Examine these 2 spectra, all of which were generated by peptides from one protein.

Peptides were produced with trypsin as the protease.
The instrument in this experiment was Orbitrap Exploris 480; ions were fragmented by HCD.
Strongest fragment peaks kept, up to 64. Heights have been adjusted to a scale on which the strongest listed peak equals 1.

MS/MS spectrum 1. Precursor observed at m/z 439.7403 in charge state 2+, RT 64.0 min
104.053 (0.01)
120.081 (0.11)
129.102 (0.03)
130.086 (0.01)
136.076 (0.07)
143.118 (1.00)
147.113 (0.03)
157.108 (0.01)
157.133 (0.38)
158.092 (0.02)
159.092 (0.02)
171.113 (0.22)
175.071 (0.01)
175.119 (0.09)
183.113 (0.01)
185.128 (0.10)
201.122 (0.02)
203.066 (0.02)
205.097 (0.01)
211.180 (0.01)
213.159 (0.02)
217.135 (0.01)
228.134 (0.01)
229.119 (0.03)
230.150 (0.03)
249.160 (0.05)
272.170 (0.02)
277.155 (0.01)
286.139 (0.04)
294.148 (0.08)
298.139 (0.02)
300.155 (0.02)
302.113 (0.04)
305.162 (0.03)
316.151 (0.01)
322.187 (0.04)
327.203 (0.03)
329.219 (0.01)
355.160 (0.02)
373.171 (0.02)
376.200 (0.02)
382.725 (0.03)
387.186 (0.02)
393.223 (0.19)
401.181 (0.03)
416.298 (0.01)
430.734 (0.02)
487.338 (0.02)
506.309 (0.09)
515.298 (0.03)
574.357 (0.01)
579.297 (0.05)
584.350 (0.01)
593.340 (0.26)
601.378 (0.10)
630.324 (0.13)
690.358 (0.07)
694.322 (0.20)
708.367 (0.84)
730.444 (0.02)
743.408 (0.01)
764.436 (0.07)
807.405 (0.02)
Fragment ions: 175.119 is y1, 322.187 is y2, 393.223 is y3, 506.309 is y4, 593.340 is y5, 708.367 is y6, 171.113 is b2, 286.139 is b3, 373.171 is b4, 157.108 is y1-H2O, 158.092 is y1-NH3, 305.162 is y2-NH3, 376.200 is y3-NH3, 690.358 is y6-H2O, 355.160 is b4-H2O, 143.118 is a2, 430.734 is p-H2O²⁺, 157.133 is LA-CO internal, 175.071 is DS-CO internal, 183.113 is SL-H2O internal, 185.128 is LA internal, 201.122 is SL internal, 203.066 is DS internal, 229.119 is ID internal, 298.139 is IDS-H2O internal, 316.151 is IDS internal, 387.186 is DSLA internal, 120.081 is imm F
Interpretation: GIDSLAFR
Confidence in the match: near certain

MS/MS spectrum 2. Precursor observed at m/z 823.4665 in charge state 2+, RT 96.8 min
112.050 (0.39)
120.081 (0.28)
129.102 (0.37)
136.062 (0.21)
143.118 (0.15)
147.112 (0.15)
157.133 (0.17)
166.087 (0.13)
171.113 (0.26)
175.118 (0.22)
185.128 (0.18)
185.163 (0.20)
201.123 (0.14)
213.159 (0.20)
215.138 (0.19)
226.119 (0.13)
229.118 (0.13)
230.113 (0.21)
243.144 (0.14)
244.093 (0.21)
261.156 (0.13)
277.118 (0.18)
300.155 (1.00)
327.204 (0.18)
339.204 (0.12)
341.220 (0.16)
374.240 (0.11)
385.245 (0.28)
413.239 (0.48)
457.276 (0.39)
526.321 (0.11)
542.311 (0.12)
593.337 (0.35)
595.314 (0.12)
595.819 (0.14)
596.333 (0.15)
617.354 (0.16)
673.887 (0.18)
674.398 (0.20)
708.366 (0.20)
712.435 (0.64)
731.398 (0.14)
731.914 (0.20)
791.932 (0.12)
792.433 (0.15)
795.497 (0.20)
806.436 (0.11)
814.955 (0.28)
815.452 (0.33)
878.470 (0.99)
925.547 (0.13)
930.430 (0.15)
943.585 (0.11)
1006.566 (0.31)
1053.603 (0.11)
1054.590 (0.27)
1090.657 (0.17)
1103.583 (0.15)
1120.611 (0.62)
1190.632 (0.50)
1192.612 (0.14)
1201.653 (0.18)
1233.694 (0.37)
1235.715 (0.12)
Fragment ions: 175.118 is y1, 593.337 is y5, 708.366 is y6, 878.470 is y8, 1006.566 is y9, 1120.611 is y10, 1233.694 is y11, 617.354 is y11²⁺, 673.887 is y12²⁺, 731.398 is y13²⁺, 185.128 is b2, 300.155 is b3, 413.239 is b4, 526.321 is b5, 1053.603 is b10, 1103.583 is y10-NH3, 157.133 is a2, 385.245 is a4, 814.955 is p-NH3²⁺, 143.118 is GI-CO internal, 171.113 is GI internal, 201.123 is SL internal, 229.118 is LD internal, 243.144 is NK internal, 341.220 is ILN internal, 120.081 is imm F, 815.452 is p-NH3²⁺+i
Interpretation: ALDILNKGIDSLAFR
Confidence in the match: near certain

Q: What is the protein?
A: Methylmalonyl-CoA mutase small subunit (mutA, A0A414LG78, Bacteroides intestinalis).

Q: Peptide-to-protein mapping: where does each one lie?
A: ALDILNKGIDSLAFR (100-114), GIDSLAFR (107-114).

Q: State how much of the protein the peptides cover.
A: 15 out of 619 residues (2%).